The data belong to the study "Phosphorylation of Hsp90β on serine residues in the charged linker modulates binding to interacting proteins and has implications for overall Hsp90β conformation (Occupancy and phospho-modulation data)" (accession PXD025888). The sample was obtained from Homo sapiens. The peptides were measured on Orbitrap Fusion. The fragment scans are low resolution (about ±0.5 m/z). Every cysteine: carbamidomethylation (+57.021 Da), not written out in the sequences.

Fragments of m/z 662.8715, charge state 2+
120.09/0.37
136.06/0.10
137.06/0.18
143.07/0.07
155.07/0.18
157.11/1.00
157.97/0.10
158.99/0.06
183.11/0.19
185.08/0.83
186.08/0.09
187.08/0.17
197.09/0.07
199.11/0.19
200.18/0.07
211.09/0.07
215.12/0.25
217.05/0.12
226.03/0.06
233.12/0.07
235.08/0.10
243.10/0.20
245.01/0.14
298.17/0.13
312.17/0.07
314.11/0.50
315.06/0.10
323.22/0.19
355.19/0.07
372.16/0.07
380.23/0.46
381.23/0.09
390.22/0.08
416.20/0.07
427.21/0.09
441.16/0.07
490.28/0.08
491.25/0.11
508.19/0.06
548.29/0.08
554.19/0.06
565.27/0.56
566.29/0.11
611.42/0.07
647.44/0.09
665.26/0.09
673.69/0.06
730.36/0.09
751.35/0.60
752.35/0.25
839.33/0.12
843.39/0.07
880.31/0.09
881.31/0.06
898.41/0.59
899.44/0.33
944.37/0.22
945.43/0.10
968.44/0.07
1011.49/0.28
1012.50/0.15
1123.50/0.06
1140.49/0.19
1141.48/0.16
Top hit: AIELFSVGQGPAK[+8.0142] 0.99
Chemical formula: C54[13C]6H97N13[15N]2O18 | Monoisotopic mass: 1323.7278 Da | Error: +0.5 ppm | Intensity explained: 66% | Bonds covered: 10 of 12 | Precursor neutral mass: 1323.728 Da
Explained peaks: 155.07 -> y1+, 226.03 -> y2+, 323.22 -> y3+, 380.23 -> y4+, 508.19 -> y5+, 565.27 -> y6+, 751.35 -> y8+, 898.41 -> y9+, 1011.49 -> y10+, 1140.49 -> y11+, 185.08 -> b2+, 314.11 -> b3+, 427.21 -> b4+, 137.06 -> y1-H2O+, 490.28 -> y5-H2O+, 491.25 -> y5-NH3+, 548.29 -> y6-NH3+, 1123.50 -> y11-NH3+, 157.11 -> a2+, 120.09 -> imm. F, 381.23 -> y4+ iso1, 566.29 -> y6+ iso1, 752.35 -> y8+ iso1, 899.44 -> y9+ iso1, 1012.50 -> y10+ iso1, 1141.48 -> y11+ iso1